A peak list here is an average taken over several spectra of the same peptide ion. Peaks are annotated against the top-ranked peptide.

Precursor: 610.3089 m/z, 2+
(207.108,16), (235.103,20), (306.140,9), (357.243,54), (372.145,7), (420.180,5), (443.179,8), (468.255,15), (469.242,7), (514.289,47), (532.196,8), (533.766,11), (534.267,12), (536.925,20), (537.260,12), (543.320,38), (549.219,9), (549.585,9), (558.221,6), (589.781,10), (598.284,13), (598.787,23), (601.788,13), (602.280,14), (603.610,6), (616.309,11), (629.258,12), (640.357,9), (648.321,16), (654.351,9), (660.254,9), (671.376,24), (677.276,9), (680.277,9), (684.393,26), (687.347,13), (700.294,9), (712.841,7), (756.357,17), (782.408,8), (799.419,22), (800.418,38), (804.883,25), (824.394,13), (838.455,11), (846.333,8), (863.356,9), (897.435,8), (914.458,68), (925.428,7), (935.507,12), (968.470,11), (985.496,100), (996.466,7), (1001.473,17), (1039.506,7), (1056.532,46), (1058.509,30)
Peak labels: y3 +PLK at 357.24 | y4 +W at 543.32 | y5 +Q at 671.38 | y6 +E at 800.42 | y7 +N at 914.46 | y8 +A at 985.50 | y9 +A at 1056.53 | b2 +YA at 235.10 | b3 +A at 306.14 | b4 +N at 420.18 | b5 +E at 549.22 | b6 +Q at 677.28 | b7 +W at 863.36 | y5-NH3 at 654.35 | y6-H2O at 782.41 | y7-NH3 at 897.44 | y8-NH3 at 968.47 | y9-NH3 at 1039.51 | b5-NH3 at 532.20 | b6-NH3 at 660.25 | b7-NH3 at 846.33 | a2 at 207.11 | precursor-NH3 2+ at 601.79 | internal-NEQ at 372.15 | internal-ANEQ at 443.18 | internal-NEQW at 558.22 | precursor-NH3 2+ isotope at 602.28
Best hit: YAANEQWPLK
P(correct): 99%
Intensity explained: 55%
Order not fixed by the main ion series: P8-K10

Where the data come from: organism=Zea mays. Fragmentation = CID.